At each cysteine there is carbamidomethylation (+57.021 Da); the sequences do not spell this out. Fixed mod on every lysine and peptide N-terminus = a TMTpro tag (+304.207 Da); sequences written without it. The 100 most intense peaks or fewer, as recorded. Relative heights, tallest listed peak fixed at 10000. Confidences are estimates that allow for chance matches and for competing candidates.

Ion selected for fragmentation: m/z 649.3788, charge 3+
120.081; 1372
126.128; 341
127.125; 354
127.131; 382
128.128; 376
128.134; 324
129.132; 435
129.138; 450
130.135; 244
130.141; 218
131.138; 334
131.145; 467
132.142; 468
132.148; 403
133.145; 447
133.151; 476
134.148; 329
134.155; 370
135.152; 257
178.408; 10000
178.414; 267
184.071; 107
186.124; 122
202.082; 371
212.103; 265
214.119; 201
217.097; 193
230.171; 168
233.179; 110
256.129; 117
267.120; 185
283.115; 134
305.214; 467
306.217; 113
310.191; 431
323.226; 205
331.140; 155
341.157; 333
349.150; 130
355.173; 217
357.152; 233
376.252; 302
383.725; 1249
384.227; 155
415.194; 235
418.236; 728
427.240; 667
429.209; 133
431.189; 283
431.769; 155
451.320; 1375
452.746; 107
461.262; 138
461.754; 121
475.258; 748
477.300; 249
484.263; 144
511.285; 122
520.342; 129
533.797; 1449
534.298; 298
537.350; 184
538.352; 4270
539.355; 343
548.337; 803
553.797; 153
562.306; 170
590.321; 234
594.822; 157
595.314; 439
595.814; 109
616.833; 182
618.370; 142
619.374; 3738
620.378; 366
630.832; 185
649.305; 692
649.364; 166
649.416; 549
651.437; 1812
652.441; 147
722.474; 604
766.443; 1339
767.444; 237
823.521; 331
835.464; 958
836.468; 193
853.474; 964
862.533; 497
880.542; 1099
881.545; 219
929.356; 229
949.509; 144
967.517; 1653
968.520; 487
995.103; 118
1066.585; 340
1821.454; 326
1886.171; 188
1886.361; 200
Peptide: ATAAFSNVGTAISK 99%
PTMs: only the fixed ones; Elemental formula: C74[13C]14H146N18[15N]4O26; Mass error: +0.8 ppm; Stretches of unproven order: none
Fragment annotation: 120.08: F immonium; 126.13: reporter; 127.13: reporter; 127.13: reporter; 128.13: reporter; 128.13: reporter; 129.13: reporter; 129.14: reporter; 130.14: reporter; 130.14: reporter; 131.14: reporter; 131.15: reporter; 132.14: reporter; 132.15: reporter; 133.15: reporter; 133.15: reporter; 134.15: reporter; 134.16: reporter; 135.15: reporter; 184.07: int(SN-18); 186.12: int(NV-28); 202.08: int(SN); 214.12: int(NV); 305.21: intact tag; 306.22: intact tag M+1; 331.14: int(FSN-18); 349.15: int(FSN); 376.25: b(1); 431.77: y(6)-18(2+); 451.32: y(1); 477.30: b(2); 520.34: a(3); 538.35: y(2); 539.36: y(2) M+1; 548.34: b(3); 619.37: b(4); 620.38: b(4) M+1; 651.44: y(3); 652.44: y(3) M+1; 722.47: y(4); 766.44: b(5); 767.44: b(5) M+1; 823.52: y(5); 835.46: b(6)-18; 836.47: b(6)-18 M+1; 853.47: b(6); 862.53: y(6)-18; 880.54: y(6); 881.55: y(6) M+1; 949.51: b(7)-18; 967.52: b(7); 968.52: b(7) M+1; 1066.59: b(8)

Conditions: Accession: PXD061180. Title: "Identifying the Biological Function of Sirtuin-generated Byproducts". The sample analysed here came from Homo sapiens. Sample details: strain: HCT116; material: cell lysate; extract: soluble fraction after 48-58 °C heat gradient; multiplexed treatments: water control, O-acetyl-ADP-ribose, ADP-ribose, nicotinamide, NAD, AMP (1 mM each). Cleavage enzyme: trypsin. For these measurements the instrument was Orbitrap Fusion Lumos and fragmentation was done by HCD.